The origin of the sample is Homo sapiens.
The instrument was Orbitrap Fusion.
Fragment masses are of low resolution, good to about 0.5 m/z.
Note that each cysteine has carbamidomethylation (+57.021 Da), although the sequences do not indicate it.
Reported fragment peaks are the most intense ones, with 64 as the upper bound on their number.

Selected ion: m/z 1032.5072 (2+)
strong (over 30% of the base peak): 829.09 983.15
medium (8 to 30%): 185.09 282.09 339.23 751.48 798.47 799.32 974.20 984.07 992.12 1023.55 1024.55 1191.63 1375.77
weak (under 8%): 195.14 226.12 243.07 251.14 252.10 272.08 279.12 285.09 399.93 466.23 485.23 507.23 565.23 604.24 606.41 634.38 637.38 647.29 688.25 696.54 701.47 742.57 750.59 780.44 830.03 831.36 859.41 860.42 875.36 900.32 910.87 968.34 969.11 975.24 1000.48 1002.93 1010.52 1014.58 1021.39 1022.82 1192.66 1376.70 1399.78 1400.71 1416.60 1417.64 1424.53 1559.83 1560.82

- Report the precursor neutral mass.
  Neutral mass: 2063.000 Da; formula: (m/z − 1.00728) × 2.

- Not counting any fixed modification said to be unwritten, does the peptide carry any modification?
  Yes, specifically a heavy SILAC label on R20.

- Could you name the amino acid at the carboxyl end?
  Arginine [R].

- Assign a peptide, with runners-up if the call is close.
  DYEPPSPSPAPGAPPPPPQR(+10) [0.99]

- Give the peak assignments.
  829.09 = y17²⁺, 798.47 = y7, 1023.55 = y10, 1375.77 = y14, 1191.63 = y12, 799.32 = y7+i, 185.09 = y1, 1024.55 = y10+i, 1192.66 = y12+i, 1376.70 = y14+i, 1559.83 = y16, 251.14 = a2, 1560.82 = y16+i, 279.12 = b2, 701.47 = y6, 604.24 = y5, 507.23 = y4

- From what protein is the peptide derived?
  Afadin (AFDN, P55196), residues 1691 to 1710.

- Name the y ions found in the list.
  y1, y4, y5, y6, y7, y10, y12, y14, y16 and y17.

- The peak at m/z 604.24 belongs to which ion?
  You are looking at y5 at m/z 604.24, which corresponds to the last 5 residues (PPPQR), charge 1+.

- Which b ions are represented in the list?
  b2.